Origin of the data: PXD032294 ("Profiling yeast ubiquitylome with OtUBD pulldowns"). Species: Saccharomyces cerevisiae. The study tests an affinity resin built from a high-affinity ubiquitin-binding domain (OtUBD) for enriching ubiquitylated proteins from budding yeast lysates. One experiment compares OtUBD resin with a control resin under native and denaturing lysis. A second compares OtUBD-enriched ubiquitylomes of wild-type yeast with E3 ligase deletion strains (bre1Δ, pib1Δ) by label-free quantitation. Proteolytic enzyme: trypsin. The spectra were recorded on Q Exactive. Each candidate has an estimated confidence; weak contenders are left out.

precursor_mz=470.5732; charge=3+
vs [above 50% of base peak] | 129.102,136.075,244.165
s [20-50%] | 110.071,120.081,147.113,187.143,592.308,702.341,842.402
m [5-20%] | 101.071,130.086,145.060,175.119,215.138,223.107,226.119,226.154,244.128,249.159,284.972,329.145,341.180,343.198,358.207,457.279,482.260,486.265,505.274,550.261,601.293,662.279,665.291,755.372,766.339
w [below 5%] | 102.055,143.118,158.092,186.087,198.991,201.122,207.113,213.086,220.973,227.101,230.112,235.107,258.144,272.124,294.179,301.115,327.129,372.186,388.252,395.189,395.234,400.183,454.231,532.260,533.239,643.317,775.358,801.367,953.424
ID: VKDPQSYSFNPK
Match probability: 0.99
PTMs: none; Formula: C64H96N16O20; Error: -0.6 ppm; Matched intensity: 62%; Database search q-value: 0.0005; Source protein: E4 ubiquitin-protein ligase UFD2 (UFD2, P54860); Stretches of unproven order: V1-D3, P4-Q5
Assignments: 147.113 [y1], 244.165 [y2], 358.207 [y3], 505.274 [y4], 592.308 [y5], 755.372 [y6], 842.402 [y7], 343.198 [b3], 129.102 [y1-18], 130.086 [y1-17], 226.154 [y2-18], 341.180 [y3-17], 953.424 [y8-17], 801.367 [b7-17], 207.113 [internal SF-28], 213.086 [internal DP], 226.119 [internal PQ], 235.107 [internal SF], 244.128 [internal KD], 101.071 [Q immonium], 120.081 [F immonium], 136.075 [Y immonium]